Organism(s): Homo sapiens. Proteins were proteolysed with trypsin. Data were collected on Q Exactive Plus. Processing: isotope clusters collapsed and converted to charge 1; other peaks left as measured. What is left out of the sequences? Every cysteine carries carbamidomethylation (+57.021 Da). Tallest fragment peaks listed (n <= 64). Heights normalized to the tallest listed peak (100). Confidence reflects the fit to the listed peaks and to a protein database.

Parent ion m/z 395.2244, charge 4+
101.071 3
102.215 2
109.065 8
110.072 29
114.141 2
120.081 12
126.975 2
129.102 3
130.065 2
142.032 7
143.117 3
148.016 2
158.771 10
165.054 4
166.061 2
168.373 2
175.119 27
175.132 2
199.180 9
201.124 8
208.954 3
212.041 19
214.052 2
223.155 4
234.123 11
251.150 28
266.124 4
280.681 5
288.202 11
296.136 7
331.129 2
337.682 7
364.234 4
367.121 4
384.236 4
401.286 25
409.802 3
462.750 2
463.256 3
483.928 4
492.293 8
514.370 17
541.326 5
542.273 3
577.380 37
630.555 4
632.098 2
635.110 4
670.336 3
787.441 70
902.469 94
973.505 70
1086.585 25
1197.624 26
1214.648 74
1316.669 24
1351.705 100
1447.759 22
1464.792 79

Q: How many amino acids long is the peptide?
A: Residue count: 13.

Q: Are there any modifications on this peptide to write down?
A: Modifications to report: none.

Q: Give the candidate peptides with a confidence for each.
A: LLHQLADLVERDR
Estimated probability: 99%

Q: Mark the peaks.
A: Q immonium (101.071), H immonium (110.072), y1 (175.119), a2 (199.180), int(LH-CO) (223.155), int(LH) (251.150), int(HQ) (266.124), y5^2 (337.682), b3 (364.234), b4 (492.293), y6 (787.441), y7 (902.469), y8 (973.505), y9 (1086.585), y10-NH3 (1197.624), y10 (1214.648), y11 (1351.705), y12-NH3 (1447.759), y12 (1464.792)

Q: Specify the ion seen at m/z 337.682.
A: The peak at m/z 337.682 is the ion y5^2, which here means the last 5 residues (VERDR), charge 2+.

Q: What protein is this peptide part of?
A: Retinaldehyde dehydrogenase 3 (ALDH1A3, P47895), residues 99 to 111.

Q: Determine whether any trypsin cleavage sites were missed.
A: Missed cleavages: 1; C-terminal to R11.